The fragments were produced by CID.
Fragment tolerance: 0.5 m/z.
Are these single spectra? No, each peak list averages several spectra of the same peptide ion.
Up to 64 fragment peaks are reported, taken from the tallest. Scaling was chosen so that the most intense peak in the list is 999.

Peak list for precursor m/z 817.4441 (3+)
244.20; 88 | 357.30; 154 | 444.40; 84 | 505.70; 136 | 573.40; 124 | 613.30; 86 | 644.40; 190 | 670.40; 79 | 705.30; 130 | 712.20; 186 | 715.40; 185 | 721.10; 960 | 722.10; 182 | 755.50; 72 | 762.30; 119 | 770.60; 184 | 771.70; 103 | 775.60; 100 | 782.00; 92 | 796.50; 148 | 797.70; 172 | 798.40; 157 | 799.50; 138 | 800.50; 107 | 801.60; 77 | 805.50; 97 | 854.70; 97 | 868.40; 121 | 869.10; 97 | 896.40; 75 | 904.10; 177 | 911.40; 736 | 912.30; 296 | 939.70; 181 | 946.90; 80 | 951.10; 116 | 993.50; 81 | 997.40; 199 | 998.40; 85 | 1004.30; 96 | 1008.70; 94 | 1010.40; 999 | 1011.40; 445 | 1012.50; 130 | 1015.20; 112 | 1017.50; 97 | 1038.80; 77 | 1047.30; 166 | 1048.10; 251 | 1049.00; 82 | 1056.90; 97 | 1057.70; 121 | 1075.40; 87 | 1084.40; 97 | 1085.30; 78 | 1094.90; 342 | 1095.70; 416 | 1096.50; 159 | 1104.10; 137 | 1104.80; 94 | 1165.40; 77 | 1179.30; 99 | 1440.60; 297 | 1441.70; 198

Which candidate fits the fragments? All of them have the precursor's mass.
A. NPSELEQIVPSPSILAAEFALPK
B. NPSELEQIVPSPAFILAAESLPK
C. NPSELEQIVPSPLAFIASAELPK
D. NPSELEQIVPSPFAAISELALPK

(B)

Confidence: 99%
Annotation: {"244.20": "y2", "357.30": "y3", "444.40": "y4", "573.40": "y5", "644.40": "y6", "715.40": "y7", "721.10": "y14++", "770.60": "y15++", "670.40": "b6", "798.40": "b7", "911.40": "b8", "1010.40": "b9", "755.50": "b14++", "868.40": "b16++", "904.10": "b17++", "939.70": "b18++", "1004.30": "b19++", "1104.10": "b21++", "993.50": "b9-NH3", "1038.80": "b20-H2O++", "1094.90": "b21-H2O++", "912.30": "b8 M+1", "1011.40": "b9 M+1"}